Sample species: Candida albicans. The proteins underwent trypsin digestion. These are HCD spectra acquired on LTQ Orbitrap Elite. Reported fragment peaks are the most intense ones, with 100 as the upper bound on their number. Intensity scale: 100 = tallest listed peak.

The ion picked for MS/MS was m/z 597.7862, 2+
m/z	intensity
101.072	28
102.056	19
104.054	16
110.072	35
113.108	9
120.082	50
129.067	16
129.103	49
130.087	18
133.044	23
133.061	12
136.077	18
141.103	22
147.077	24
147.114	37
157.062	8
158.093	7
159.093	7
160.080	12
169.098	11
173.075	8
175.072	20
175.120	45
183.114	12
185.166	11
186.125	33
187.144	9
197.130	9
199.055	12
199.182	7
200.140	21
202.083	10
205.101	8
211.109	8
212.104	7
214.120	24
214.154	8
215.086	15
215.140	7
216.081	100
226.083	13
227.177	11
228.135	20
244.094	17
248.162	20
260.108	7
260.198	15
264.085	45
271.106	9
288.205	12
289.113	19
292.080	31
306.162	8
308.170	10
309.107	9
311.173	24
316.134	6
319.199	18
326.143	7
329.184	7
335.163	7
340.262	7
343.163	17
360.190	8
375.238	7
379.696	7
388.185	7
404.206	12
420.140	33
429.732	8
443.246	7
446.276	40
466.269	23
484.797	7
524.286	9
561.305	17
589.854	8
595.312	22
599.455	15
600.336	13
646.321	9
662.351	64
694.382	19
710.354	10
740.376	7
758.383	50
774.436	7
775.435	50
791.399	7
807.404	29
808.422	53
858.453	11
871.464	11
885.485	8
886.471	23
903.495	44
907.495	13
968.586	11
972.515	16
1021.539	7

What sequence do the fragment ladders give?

The precursor sits at m/z 597.7862 with charge 2+, so the neutral mass is 1193.558 Da.

Starting from water plus a proton (19.018), the y series reads from the C-terminus:
y1 175.120: +156.102 = R
y2 288.205: +113.085 = L/I
y3 375.238: +87.033 = S
y4 446.276: +71.038 = A
y5 561.305: +115.029 = D
y6 662.351: +101.046 = T
y7 775.435: +113.084 = L/I
y8 903.495: +128.060 = Q
From the last y ion up to MH+: 291.07 = tentatively C(+57.02) + M, order unknown

b-ion ladder, read starting at the N-terminus, from a single proton (1.007):
b2 292.080: +291.073 = tentatively C(+57.02) + M, order unknown
b3 420.140: +128.060 = Q

Partial sequence: (291.073 Da)QLTDASLR. L = Leu or Ile.

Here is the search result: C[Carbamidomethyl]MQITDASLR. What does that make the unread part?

C[Carbamidomethyl]M weighs 291.071, for the gap of 291.073.
The whole peptide comes to 1193.553 Da, against 1193.558 measured.

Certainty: very strong
Fragment assignments: 662.351 (y6+); 775.435 (y7+); 175.120 (y1+); 264.085 (a2+); 903.495 (y8+); 446.276 (y4+); 420.140 (b3+); 292.080 (b2+); 101.072 (immonium Q); 133.044 (a1+); 886.471 (y8-NH3+); 561.305 (y5+); 104.054 (immonium M); 288.205 (y2+); 885.485 (y8-H2O+); 443.246 (y8-H2O++); 158.093 (y1-NH3+); 375.238 (y3+)
Probable co-eluting peptide: SSNVNVEFATK (2+, m/z 598.31): 147.114 (y1+); 175.072 (b2+); 248.162 (y2+); 319.199 (y3+); 388.185 (b4+); 466.269 (y4+); 595.312 (y5+); 694.382 (y6+); 808.422 (y7+); 907.495 (y8+); 1021.539 (y9+)